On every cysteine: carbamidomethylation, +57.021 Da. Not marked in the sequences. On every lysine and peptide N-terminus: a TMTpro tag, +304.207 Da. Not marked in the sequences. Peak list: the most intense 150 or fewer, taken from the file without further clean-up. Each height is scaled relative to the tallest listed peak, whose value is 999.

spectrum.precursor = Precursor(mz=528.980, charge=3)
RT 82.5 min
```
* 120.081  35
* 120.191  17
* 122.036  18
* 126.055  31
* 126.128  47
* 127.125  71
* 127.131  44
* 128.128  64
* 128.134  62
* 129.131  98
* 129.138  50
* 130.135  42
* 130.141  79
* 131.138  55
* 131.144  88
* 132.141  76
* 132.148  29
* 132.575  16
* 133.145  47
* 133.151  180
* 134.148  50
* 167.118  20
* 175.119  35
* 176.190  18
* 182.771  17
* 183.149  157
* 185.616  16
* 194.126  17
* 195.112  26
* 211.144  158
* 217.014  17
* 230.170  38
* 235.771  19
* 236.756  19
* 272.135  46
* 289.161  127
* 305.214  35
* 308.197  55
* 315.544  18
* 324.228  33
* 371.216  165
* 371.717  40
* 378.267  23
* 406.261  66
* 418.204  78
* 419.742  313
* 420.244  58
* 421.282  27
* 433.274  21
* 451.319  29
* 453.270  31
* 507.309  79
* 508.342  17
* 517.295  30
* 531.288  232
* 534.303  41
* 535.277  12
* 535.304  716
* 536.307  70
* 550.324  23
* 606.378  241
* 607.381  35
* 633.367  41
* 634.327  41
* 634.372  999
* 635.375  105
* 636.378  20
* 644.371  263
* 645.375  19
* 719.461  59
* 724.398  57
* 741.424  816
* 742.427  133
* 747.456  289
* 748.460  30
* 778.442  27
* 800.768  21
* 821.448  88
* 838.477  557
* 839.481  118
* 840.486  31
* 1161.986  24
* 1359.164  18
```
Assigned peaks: tag reporter 126.128, tag reporter 127.125, tag reporter 127.131, tag reporter 128.128, tag reporter 128.134, tag reporter 129.131, tag reporter 129.138, tag reporter 130.135, tag reporter 130.141, tag reporter 131.138, tag reporter 131.144, tag reporter 132.141, tag reporter 132.148, tag reporter 133.145, tag reporter 133.151, tag reporter 134.148, internal-PP-28 167.118, y1 175.119, internal-IP-28 183.149, internal-PP 195.112, internal-IP 211.144, y2-17 272.135, y2 289.161, intact tag 305.214, internal-IPP 308.197, internal-PLI 324.228, y6(2+) 371.216, y6(2+) isotope 371.717, a1 378.267, b1 406.261, y3 418.204, y7(2+) 419.742, y7(2+) isotope 420.244, internal-IPPL 421.282, internal-PLIE 453.270, a2 507.309, b2-18 517.295, y4 531.288, b2 535.304, b2 isotope 536.307, internal-PPLIE 550.324, a3 606.378, a3 isotope 607.381, b3 634.372, b3 isotope 635.375, b3 2nd isotope 636.378, y5 644.371, y5 isotope 645.375, a4 719.461, y6-17 724.398, y6 741.424, y6 isotope 742.427, b4 747.456, b4 isotope 748.460, y7-17 821.448, y7 838.477, y7 isotope 839.481, y7 2nd isotope 840.486
Call: TEVIPPLIENR - 0.99
Modifications: only the fixed ones; Formula: C65[13C]7H122N16[15N]2O21; Calculated mass: 1583.9207 Da; Species: Homo sapiens; Order not shown by the fragments: none

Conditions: In terms of species, the sample is from Homo sapiens. Proteins were cut into peptides with trypsin. The instrument in this experiment was Orbitrap Exploris 480; ions were fragmented by HCD.